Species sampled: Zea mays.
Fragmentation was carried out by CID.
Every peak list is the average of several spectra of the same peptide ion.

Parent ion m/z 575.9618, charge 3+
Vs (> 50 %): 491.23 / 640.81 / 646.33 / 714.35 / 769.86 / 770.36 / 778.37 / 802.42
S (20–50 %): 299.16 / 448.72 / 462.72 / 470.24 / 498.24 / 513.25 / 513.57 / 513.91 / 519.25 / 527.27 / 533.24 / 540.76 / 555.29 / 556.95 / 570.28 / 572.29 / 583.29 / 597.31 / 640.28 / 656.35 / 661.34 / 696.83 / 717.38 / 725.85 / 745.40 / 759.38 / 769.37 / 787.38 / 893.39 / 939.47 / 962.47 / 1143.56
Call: GLQFHGFHGVLQEEK (confidence 99%)
Chemical formula: C79H116N22O22
Matched intensity: 80%
Cleavages seen: 12 of 14
Peak identities: 770.36 is y13-NH3^2+ iso1, 640.81 is y11^2+, 714.35 is y12^2+, 769.86 is y13-NH3^2+, 802.42 is y7, 778.37 is y13^2+, 646.33 is y5, 491.23 is b9^2+, 769.37 is b7-H2O, 556.95 is y14^3+, 745.40 is y6, 725.85 is b13^2+, 939.47 is y8, 572.29 is y10^2+, 1143.56 is y10, 555.29 is a5, 540.76 is b10^2+, 462.72 is b8^2+, 470.24 is y8^2+, 570.28 is prec-NH3^3+, 533.24 is y4, 787.38 is b7, 583.29 is b5, 597.31 is b11^2+, 759.38 is a7, 299.16 is b3, 519.25 is y13^3+, 661.34 is b12^2+